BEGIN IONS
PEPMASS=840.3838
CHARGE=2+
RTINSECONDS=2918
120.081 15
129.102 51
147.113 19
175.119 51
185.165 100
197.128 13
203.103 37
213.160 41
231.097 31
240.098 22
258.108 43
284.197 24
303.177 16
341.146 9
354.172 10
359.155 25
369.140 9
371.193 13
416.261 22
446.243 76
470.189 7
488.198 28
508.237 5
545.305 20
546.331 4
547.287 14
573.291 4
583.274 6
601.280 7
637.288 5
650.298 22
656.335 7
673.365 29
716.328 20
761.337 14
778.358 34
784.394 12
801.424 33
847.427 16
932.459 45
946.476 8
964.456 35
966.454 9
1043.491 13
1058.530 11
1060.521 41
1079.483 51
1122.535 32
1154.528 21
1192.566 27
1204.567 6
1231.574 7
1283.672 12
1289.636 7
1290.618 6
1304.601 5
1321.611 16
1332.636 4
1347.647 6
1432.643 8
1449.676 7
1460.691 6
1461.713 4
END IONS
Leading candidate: TEQELDSVQCTPMAK (prob. 99%)
Formula: C68H114N18O27S2
Error: -0.7 ppm
Matched intensity: 43%
Bonds covered: 10 of 14
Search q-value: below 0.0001
Taxon: Mus musculus
Neutral mass: 1678.753 Da
Order not shown by the fragments: T1-E2, S7-V8, P12-A14
Marked peaks: 147.113 y1, 446.243 y4, 547.287 y5, 650.298 y6, 778.358 y7, 964.456 y9, 1079.483 y10, 1192.566 y11, 1321.611 y12, 1449.676 y13, 231.097 b2, 359.155 b3, 488.198 b4, 601.280 b5, 129.102 y1-18, 761.337 y7-17, 1432.643 y13-17, 716.328 y13-18^2, 341.146 b3-18, 470.189 b4-18, 583.274 b5-18, 203.103 a2, 371.193 int. QEL

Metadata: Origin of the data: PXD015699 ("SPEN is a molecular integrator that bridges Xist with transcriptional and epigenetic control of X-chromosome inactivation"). The sample derives from Mus musculus. Conditions of this sample: material: nuclear extract; extract: GFP-trap immunoprecipitate. Protease used: trypsin. How were the spectra acquired? On Q Exactive HF-X, using HCD.